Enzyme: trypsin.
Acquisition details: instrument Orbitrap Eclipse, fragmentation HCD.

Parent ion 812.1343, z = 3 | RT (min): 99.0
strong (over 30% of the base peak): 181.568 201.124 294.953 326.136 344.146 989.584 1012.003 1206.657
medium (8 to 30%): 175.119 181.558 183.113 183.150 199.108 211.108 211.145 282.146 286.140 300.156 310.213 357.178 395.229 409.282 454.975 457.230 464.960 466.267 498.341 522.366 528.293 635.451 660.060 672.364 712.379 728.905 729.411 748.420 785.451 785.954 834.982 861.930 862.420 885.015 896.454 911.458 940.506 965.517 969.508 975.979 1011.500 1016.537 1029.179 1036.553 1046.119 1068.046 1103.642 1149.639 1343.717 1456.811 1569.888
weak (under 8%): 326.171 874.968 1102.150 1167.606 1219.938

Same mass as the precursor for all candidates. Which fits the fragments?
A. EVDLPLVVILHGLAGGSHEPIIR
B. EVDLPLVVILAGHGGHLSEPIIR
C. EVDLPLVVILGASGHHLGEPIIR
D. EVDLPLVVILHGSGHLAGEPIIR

A - EVDLPLVVILHGLAGGSHEPIIR. Matched b and y ions by option: 18 for A, 14 for B, 14 for C and 16 for D.

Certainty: confident, 99%
Peak annotations: 175.119 [y1], 183.150 [internal LP-CO], 201.124 [a2], 211.108 [b2-H2O], 211.145 [internal LP], 310.213 [internal PLV], 326.136 [b3-H2O], 326.171 [internal DLP], 344.146 [b3], 409.282 [internal PLVV], 457.230 [b4], 498.341 [y4], 522.366 [internal PLVVI], 635.451 [internal PLVVIL], 672.364 [y13²⁺], 728.905 [y14²⁺], 729.411 [y14²⁺ M+1], 748.420 [b7-H2O], 785.451 [y15²⁺], 785.954 [y15²⁺ M+1], 834.982 [y16²⁺], 965.517 [y9], 989.584 [y19²⁺], 1036.553 [y10], 1046.119 [y20²⁺], 1103.642 [y21²⁺], 1149.639 [y11], 1206.657 [y12], 1343.717 [y13], 1456.811 [y14], 1569.888 [y15]